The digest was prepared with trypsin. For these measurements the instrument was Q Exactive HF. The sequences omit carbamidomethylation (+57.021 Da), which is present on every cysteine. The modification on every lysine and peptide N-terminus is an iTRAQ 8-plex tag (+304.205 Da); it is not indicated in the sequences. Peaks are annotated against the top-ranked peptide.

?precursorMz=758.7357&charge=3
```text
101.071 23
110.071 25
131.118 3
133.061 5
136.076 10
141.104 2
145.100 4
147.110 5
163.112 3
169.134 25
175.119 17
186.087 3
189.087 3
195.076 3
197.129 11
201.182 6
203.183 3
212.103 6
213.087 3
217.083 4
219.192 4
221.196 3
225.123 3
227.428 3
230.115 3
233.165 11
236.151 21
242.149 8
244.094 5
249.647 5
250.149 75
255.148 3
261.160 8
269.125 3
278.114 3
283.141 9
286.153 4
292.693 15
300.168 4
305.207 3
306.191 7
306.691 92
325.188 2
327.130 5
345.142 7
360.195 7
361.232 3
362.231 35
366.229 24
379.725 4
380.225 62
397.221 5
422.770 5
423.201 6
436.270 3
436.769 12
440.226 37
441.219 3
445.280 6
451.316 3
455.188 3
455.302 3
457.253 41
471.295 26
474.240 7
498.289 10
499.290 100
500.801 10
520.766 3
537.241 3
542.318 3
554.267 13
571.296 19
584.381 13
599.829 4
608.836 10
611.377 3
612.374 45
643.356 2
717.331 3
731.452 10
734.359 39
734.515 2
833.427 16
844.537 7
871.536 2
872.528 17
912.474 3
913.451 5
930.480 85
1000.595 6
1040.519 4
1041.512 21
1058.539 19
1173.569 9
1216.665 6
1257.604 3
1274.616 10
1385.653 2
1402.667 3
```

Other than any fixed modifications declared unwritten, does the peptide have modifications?
No, none.

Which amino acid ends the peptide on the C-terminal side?
Arginine, i.e. R.

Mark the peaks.
175.119	y1 +R
360.195	y3 +GQ
457.253	y4 +P
571.296	y5 +N
286.153	y5++
734.359	y6 +Y
833.427	y7 +V
930.480	y8 +P
1058.539	y9 +Q
1173.569	y10 +D
1274.616	y11 +T
1402.667	y12 +Q
362.231	b1 +G
499.290	b2 +H
250.149	b2++
612.374	b3 +L
306.691	b3++
380.225	b4++ +F
872.528	b5 +L
436.769	b5++
1000.595	b6 +Q
500.801	b6++
1216.665	b8 +TD
608.836	b8++
440.226	y4-NH3
554.267	y5-NH3
717.331	y6-NH3
913.451	y8-NH3
1041.512	y9-NH3
1257.604	y11-NH3
1385.653	y12-NH3
542.318	b7-H2O++
599.829	b8-H2O++
471.295	a2
584.381	a3
844.537	a5
169.134	internal PV-CO
186.087	internal GQ
189.087	internal TD-CO
197.129	internal PV
212.103	internal NP
217.083	internal TD
230.115	internal QT
233.165	internal LF-CO
242.149	internal LQ
244.094	internal DQ
261.160	internal LF
269.125	internal NPG
278.114	internal YN
283.141	internal PGQ
325.188	internal QPV
327.130	internal QTD-H2O
345.142	internal QTD
101.071	imm(Q)
110.071	imm(H)
136.076	imm(Y)

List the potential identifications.
GHLFLQTDQPVYNPGQR (prob. 0.99)

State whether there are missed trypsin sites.
No missed cleavages.

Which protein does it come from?
Uncharacterized protein (LOC102189753, A0A452FKE5), residues 133 to 149; the same sequence is also encoded elsewhere (other genes: 1).

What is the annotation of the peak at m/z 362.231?
The signal at m/z 362.231 corresponds to b1, namely the first residue (G), charge 1+.

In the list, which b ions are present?
b1, b2, b3, b4, b5, b6 and b8.